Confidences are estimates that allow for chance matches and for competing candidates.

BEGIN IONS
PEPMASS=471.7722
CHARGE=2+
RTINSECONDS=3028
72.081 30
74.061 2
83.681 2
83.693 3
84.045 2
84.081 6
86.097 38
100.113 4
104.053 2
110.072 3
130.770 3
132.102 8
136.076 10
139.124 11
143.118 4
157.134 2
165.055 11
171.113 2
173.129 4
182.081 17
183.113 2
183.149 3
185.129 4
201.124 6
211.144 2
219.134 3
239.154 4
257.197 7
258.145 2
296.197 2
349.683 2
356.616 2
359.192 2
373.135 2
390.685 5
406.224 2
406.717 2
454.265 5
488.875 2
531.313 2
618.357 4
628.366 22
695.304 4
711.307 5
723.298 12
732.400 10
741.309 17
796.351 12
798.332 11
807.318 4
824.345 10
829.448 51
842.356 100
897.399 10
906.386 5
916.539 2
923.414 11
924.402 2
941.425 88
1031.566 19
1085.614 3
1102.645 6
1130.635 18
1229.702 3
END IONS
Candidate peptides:
  LPNGRSVSL | 95%
PTMs: none
Chemical formula: C40H71N13O13
Theoretical neutral mass: 941.5294 Da
Intensity explained: 24%
Protein match: Ras GTPase-activating protein nGAP (RASAL2, Q9UJF2)
Protein positions: 701-709
Neutral mass: 941.530 Da
Order not fixed by the main ion series: G4-V7
Ion assignments: 72.081 is Imm-V, 86.097 is Imm-L/I, 132.102 is y1+, 183.149 is a2+, 201.124 is y2-H2O+, 211.144 is b2+, 219.134 is y2+, 406.224 is b8++, 406.717 is y8-NH3++, 618.357 is y6+, 732.400 is y7+, 829.448 is y8+

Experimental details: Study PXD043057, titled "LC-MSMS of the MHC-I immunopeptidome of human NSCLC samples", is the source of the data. Organism of origin: Homo sapiens. Recorded for this sample: material: lung tumor tissue; clinical group: non-small cell lung carcinoma; extract: MHC class I immunoprecipitation (W6/32), eluted peptides. No protease was used to prepare these peptides. Instrument: orbitrap.